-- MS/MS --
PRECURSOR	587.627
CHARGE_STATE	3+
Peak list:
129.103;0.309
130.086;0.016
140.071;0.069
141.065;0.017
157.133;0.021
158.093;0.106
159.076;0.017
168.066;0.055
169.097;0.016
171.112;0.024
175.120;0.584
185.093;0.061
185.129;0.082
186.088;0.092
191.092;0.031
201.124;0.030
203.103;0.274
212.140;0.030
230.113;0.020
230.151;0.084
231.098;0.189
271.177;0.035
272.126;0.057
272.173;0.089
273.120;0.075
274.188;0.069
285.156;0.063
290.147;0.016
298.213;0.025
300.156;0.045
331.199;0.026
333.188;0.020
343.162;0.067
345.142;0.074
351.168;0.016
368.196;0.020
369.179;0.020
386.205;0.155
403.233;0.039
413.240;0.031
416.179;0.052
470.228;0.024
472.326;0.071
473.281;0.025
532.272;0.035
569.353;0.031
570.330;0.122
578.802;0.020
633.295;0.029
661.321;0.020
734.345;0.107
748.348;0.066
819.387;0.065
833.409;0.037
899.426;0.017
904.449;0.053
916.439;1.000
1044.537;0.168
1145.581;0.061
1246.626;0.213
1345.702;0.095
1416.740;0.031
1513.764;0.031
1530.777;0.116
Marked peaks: 175.12 (y1 +R); 274.19 (y2 +V); 403.23 (y3 +E); 532.27 (y4 +E); 661.32 (y5 +E); 748.35 (y6 +S); 819.39 (y7 +A); 916.44 (y8 +P); 1044.54 (y9 +K); 1145.58 (y10 +T); 1246.63 (y11 +T); 1345.70 (y12 +V); 1416.74 (y13 +A); 1530.78 (y14 +N); 231.10 (b2 +TE); 345.14 (b3 +N); 416.18 (b4 +A); 158.09 (y1-NH3); 386.21 (y3-NH3); 1513.76 (y14-NH3); 203.10 (a2); 141.07 (internal AS-H2O); 159.08 (internal AS); 169.10 (internal PA); 171.11 (internal AV); 186.09 (internal NA); 201.12 (internal VT); 212.14 (internal TK-H2O); 230.15 (internal TK); 285.16 (internal NAV); 331.20 (internal TTK)
Leading candidate: TENAVTTKPASEEEVR
Reliability: almost certain, 99%
Competing matches: nothing close
Calculated monoisotopic mass: 1759.8588 Da; Bonds covered: 14 of 15; Protein's organism: Streptomyces rimosus; Measured neutral mass: 1759.859 Da

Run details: The origin of the sample is Streptomyces rimosus subsp. rimosus. The proteins were cleaved with trypsin. Note that the instrument was Q Exactive HF. Where isotope peaks gave a fragment's charge, it was converted to its singly charged m/z.